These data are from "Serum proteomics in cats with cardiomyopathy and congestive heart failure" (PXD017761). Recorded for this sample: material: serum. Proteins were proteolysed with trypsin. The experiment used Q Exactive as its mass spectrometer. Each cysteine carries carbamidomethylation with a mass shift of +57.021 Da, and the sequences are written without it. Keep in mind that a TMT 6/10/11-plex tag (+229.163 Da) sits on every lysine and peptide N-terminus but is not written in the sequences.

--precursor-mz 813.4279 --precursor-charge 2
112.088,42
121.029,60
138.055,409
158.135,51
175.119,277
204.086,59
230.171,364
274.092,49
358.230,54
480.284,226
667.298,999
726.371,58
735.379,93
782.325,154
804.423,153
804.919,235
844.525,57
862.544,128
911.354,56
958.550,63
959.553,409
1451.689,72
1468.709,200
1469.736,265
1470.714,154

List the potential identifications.
  QKEN[Deamidated]GCFQR (99%)

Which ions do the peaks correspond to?
* 112.088 = imm(R-NH3)
* 175.119 = y1
* 230.171 = tag ion
* 358.230 = b1
* 480.284 = b4 2+
* 667.298 = y5
* 726.371 = b8 2+
* 782.325 = y6
* 804.423 = precursor-H2O 2+
* 804.919 = precursor-NH3 2+
* 844.525 = b3
* 911.354 = y7
* 959.553 = b4